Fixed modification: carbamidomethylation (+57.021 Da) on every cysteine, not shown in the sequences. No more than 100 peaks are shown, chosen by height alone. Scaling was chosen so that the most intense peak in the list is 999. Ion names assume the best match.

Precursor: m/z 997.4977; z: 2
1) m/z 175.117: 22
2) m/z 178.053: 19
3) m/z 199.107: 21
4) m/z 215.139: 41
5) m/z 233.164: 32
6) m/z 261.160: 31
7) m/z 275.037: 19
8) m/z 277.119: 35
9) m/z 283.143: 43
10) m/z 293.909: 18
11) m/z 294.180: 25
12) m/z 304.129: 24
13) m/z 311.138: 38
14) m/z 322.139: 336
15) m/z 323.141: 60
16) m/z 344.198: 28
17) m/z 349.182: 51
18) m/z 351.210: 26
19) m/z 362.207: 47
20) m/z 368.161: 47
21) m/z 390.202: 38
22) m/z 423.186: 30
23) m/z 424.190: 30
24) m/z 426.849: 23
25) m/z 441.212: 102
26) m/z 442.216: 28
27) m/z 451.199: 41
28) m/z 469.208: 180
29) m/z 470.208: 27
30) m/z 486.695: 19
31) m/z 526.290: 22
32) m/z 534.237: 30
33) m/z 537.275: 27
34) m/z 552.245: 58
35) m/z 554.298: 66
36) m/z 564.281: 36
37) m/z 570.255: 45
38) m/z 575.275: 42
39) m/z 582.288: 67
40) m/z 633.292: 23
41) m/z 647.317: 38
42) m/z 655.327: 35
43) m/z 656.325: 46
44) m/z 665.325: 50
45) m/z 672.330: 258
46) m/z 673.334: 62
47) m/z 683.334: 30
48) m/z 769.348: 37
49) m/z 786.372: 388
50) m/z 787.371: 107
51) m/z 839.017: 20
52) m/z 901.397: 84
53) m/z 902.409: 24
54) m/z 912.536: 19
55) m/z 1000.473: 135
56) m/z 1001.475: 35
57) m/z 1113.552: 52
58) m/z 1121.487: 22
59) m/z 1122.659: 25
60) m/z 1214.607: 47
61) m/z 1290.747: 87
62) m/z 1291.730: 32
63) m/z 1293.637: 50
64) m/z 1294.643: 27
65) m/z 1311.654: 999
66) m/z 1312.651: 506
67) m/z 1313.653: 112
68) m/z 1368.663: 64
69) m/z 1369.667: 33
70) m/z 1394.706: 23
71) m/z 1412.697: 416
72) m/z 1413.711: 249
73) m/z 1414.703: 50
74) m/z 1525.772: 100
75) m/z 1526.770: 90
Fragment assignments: 175.117 y1, 349.182 y3, 575.275 y5, 672.330 y6, 786.372 y7, 901.397 y8, 1000.473 y9, 1113.552 y10, 1214.607 y11, 1311.654 y12, 656.325 y12(2+), 1412.697 y13, 1525.772 y14, 322.139 b3, 469.208 b4, 582.288 b5, 683.334 b6, 769.348 y7-NH3, 1293.637 y12-H2O, 647.317 y12-H2O(2+), 1394.706 y13-H2O, 304.129 b3-H2O, 451.199 b4-H2O, 564.281 b5-H2O, 665.325 b6-H2O, 441.212 a4, 554.298 a5, 199.107 internal TP, 215.139 internal IT, 233.164 internal FI-CO, 261.160 internal FI, 283.143 internal YF-CO, 311.138 internal YF, 344.198 internal FIT-H2O, 362.207 internal FIT, 368.161 internal GYF, 323.141 b3 iso1, 442.216 a4 iso1, 470.208 b4 iso1, 673.334 y6 iso1, 787.371 y7 iso1, 1001.475 y9 iso1, 1294.643 y12-H2O iso1, 1312.651 y12 iso1, 1313.653 y12 iso2, 1413.711 y13 iso1, 1414.703 y13 iso2, 1526.770 y14 iso1
Peptide: TGYFITPTIVDNPPESSR
Est. probability: 0.99
Elemental formula: C89H136N22O30 | Precursor mass error: +0.8 ppm | Intensity explained: 86% | Protein match: aldehyde dehydrogenase (NAD(+)) (ASPBRDRAFT_50012, A0A1L9UZG1) | Protein positions: 354-371 | Protein's organism: Aspergillus brasiliensis | Precursor neutral mass: 1992.981 Da

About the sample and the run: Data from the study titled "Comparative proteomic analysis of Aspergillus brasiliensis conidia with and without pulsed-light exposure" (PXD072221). The sample is from Aspergillus brasiliensis CBS 101740. Sample details: strain: CBS 101740; material: conidia; treatment: pulsed light; dose: 1.24 J/cm2. Proteolytic enzyme: trypsin. MS instrument: Q Exactive HF.